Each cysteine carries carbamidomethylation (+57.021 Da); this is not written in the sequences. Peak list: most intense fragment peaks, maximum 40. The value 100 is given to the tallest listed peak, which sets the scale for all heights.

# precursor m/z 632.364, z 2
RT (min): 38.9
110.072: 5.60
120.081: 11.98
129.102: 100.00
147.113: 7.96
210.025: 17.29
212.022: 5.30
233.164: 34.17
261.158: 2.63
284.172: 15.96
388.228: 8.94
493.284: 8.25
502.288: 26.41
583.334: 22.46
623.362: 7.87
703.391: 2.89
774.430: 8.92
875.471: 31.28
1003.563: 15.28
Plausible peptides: {"FLKTASGFKHK": "99%"}
Mods: none
Molecular formula: C60H94N16O14
Calculated mass: 1262.7135 Da
Matched intensity: 84%
Species: Pseudomonas putida
Precursor neutral mass: 1262.713 Da
Order not fixed by the main ion series: F1-L2, S6-K9
Peak annotations: y1 147.113; y2 284.172; y6 703.391; y7 774.430; y8 875.471; y9 1003.563; y9++ 502.288; b2 261.158; y1-H2O 129.102; y9-H2O++ 493.284; a2 233.164; prec-H2O++ 623.362; immonium H 110.072; immonium F 120.081

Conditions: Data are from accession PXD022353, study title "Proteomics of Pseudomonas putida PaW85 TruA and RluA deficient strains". Source species: Pseudomonas putida KT2440. Sample conditions: strain: PaW85 (KT2440 isogenic); material: whole cells; genotype: truA deletion; medium: M9 glucose + casamino acids; time: mid-log phase. The peptides come from proteins digested with trypsin. Analysis was carried out on LTQ Orbitrap XL.